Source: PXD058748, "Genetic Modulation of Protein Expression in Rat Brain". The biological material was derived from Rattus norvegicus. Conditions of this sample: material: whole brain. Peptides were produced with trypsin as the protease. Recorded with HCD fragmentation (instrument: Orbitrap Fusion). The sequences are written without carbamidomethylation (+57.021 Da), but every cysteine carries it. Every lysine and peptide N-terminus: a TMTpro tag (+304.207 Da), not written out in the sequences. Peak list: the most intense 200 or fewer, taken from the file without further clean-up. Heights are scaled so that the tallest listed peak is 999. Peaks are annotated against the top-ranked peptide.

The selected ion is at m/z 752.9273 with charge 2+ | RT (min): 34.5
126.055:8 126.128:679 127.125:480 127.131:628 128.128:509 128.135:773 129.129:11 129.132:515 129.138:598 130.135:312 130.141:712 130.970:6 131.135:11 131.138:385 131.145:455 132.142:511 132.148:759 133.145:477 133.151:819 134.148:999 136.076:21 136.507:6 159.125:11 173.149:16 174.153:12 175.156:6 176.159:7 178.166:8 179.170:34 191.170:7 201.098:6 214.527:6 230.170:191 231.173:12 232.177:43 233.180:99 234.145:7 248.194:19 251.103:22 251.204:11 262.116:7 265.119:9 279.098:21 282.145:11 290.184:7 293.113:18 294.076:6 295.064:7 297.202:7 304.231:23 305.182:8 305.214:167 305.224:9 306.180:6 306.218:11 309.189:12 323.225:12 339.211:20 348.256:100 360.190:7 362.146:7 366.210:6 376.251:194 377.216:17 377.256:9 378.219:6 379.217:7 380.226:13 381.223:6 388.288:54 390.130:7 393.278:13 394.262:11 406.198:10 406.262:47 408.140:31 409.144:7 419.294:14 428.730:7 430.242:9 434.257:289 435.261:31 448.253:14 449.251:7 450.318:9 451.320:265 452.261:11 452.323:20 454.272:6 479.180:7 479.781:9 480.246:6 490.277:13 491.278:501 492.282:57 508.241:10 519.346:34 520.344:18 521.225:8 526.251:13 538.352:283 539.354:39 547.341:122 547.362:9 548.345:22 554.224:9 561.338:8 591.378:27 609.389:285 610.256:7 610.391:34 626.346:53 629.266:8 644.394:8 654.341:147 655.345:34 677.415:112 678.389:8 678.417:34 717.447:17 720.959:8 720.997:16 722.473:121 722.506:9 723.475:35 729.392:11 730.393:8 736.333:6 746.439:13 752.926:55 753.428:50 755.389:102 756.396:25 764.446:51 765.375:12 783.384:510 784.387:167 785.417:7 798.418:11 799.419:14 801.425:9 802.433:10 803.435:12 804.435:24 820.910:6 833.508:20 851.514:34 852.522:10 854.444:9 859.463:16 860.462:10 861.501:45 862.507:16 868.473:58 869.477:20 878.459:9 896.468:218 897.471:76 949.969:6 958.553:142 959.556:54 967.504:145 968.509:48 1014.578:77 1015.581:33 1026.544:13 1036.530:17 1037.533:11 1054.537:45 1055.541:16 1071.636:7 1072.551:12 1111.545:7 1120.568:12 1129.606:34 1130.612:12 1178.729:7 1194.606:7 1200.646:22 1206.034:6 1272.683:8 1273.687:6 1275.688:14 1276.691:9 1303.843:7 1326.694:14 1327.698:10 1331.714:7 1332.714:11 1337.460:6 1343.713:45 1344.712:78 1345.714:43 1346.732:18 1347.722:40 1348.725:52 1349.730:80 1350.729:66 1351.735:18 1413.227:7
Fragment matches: reporter at 126.128, reporter at 127.125, reporter at 127.131, reporter at 128.128, reporter at 128.135, reporter at 129.129, reporter at 129.132, reporter at 129.138, reporter at 130.135, reporter at 130.141, reporter at 131.135, reporter at 131.138, reporter at 131.145, reporter at 132.142, reporter at 132.148, reporter at 133.145, reporter at 133.151, reporter at 134.148, Imm-Y at 136.076, internal DY-CO at 251.103, internal YE-CO at 265.119, internal DY at 279.098, internal YE at 293.113, tag ion at 305.214, tag ion M+1 at 306.218, a1 at 348.256, b1 at 376.251, b1 M+1 at 377.256, internal DYE-H2O at 390.130, internal YEI at 406.198, internal DYE at 408.140, internal DYE M+1 at 409.144, y1 at 451.320, y1 M+1 at 452.323, b2 at 491.278, b2 M+1 at 492.282, y2-H2O at 520.344, internal DYEI at 521.225, y2 at 538.352, y2 M+1 at 539.354, y3-H2O at 591.378, y3 at 609.389, y3 M+1 at 610.391, a3 at 626.346, b3 at 654.341, b3 M+1 at 655.345, y4 at 722.473, y4 M+1 at 723.475, p(2+) at 752.926, p(2+) M+1 at 753.428, a4 at 755.389, a4 M+1 at 756.396, b4-H2O at 765.375, b4 at 783.384, b4 M+1 at 784.387, y5-H2O at 833.508, y5 at 851.514, y5 M+1 at 852.522, a5 at 868.473, a5 M+1 at 869.477, b5-H2O at 878.459, b5 at 896.468, b5 M+1 at 897.471, b6 at 967.504, b6 M+1 at 968.509, y6 at 1014.578, y6 M+1 at 1015.581, a7 at 1026.544, b7-H2O at 1036.530, b7-H2O M+1 at 1037.533, b7 at 1054.537, b7 M+1 at 1055.541, y7 at 1129.606, y7 M+1 at 1130.612
Rank 1: ADYEIASK
Confidence: firm, 99%
Elemental formula: C55[13C]14H111N11[15N]4O21
Mass error: -2.0 ppm
Explained intensity: 83%
Measured neutral mass: 1503.840 Da
Order taken from the database: none